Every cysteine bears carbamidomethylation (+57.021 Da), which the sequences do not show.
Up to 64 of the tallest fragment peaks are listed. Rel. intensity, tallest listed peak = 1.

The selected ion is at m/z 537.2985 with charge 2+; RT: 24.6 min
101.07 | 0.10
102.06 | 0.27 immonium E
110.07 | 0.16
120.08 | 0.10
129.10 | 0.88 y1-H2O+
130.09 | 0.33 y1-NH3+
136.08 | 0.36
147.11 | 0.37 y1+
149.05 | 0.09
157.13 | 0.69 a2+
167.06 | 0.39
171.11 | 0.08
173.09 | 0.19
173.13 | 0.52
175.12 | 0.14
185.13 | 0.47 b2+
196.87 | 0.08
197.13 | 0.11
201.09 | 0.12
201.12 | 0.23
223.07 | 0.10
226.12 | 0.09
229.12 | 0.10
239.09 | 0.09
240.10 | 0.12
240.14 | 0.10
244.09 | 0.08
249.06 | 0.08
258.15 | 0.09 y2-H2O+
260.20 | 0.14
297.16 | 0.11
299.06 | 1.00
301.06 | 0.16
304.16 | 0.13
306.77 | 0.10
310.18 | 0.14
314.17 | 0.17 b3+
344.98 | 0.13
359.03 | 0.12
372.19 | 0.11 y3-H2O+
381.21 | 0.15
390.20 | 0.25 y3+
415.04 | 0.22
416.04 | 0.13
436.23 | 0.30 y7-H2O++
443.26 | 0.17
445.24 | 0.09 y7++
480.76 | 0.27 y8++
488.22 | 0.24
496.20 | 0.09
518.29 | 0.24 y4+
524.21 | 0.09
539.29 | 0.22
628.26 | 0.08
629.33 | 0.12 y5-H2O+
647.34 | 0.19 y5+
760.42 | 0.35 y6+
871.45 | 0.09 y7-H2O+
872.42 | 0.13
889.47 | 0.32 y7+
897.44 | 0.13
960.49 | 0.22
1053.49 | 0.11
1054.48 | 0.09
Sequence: LAELEKNEK [confident, 99%]
Modified residues: none; Molecular formula: C46H80N12O17; Theoretical neutral mass: 1072.5764 Da; Error: +5.6 ppm; Matched intensity: 43%; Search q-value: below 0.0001; Species: Candida albicans

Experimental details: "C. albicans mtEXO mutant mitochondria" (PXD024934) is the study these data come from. This sample is of Candida albicans origin. Sample conditions: material: isolated mitochondria; extract: FASP trypsin digest. The peptides come from proteins digested with trypsin. Mass spectrometer LTQ Orbitrap Elite, fragmentation HCD.